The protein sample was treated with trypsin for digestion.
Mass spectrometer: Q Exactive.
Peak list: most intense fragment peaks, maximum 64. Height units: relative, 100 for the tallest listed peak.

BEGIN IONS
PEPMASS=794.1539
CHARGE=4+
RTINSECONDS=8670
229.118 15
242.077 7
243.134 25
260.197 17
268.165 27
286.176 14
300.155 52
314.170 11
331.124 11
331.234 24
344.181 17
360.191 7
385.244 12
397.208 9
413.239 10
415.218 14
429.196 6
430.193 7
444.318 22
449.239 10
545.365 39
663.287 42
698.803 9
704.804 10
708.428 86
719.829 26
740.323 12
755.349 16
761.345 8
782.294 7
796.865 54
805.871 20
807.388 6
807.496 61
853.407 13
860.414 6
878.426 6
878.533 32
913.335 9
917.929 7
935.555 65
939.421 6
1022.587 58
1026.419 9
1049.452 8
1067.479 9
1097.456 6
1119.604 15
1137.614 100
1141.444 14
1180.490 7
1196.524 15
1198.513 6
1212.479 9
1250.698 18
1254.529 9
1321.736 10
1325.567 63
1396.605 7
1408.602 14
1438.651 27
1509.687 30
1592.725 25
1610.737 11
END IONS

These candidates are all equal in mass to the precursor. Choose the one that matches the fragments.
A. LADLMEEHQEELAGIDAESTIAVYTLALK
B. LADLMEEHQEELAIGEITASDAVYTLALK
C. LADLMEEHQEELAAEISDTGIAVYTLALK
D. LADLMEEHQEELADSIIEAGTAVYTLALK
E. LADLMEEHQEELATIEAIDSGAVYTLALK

Option E: LADLMEEHQEELATIEAIDSGAVYTLALK. b and y ions that find a matching peak: 18 for A, 18 for B, 18 for C, 18 for D and 25 for E.

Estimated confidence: 0.99
Matched peaks: int DL (229.118), int EL (243.134), y2 (260.197), int LAT-H2O (268.165), int LAT (286.176), b3 (300.155), int ELA (314.170), int DSGA (331.124), y3 (331.234), int TIE (344.181), a4 (385.244), b4 (413.239), int ELAT (415.218), int EAID (429.196), y4 (444.318), int YTLA (449.239), y5 (545.365), b11++ (663.287), y6 (708.428), b12++ (719.829), b13++ (755.349), b14-H2O++ (796.865), b14++ (805.871), y7 (807.496), b15-H2O++ (853.407), y8 (878.533), b16-H2O++ (917.929), y9 (935.555), b8 (939.421), y10 (1022.587), b9 (1067.479), y11-H2O (1119.604), y11 (1137.614), b10 (1196.524), y12 (1250.698), y13 (1321.736), b11 (1325.567), b12 (1438.651), b13 (1509.687), b14-H2O (1592.725), b14 (1610.737)